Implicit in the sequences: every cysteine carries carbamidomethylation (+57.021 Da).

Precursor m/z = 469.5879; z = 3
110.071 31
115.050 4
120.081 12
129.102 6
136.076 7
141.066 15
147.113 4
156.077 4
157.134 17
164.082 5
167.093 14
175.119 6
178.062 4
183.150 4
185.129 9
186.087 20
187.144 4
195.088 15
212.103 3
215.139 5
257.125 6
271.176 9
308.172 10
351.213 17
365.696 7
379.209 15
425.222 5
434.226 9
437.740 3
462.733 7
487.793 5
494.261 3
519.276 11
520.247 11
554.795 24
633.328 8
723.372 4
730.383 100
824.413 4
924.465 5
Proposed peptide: GGAIALGHPLGGSGSR
Estimated probability: 0.99
Monoisotopic mass: 1405.7426 Da
Precursor error: -0.5 ppm
Intensity explained: 72%
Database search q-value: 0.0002
Protein: 3-ketoacyl-CoA thiolase, mitochondrial (ACAA2, P42765)
Location: 345-360
Organism: Homo sapiens
Precursor neutral mass: 1405.742 Da
Specificity: one end was not made by the enzyme
Order taken from the database: G11-S15
Assignments: 110.071 immonium H | 115.050 b2+ | 157.134 internal-AI-CO | 167.093 internal-GH-CO | 175.119 y1+ | 185.129 internal-AI | 186.087 b3+ | 195.088 internal-GH | 308.172 internal-LGH | 365.696 y8++ | 379.209 internal-ALGH | 425.222 y9-H2O++ | 434.226 y9++ | 462.733 y10++ | 519.276 y11++ | 520.247 y6+ | 554.795 y12++ | 633.328 y7+ | 730.383 y8+ | 924.465 y10+

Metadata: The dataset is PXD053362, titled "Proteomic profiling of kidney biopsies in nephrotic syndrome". The origin of the sample is Homo sapiens. The sample: material: laser-microdissected kidney biopsy tissue (FFPE); clinical group: idiopathic nephrotic syndrome. enzyme=trypsin. Acquisition: HCD on Orbitrap Exploris 480.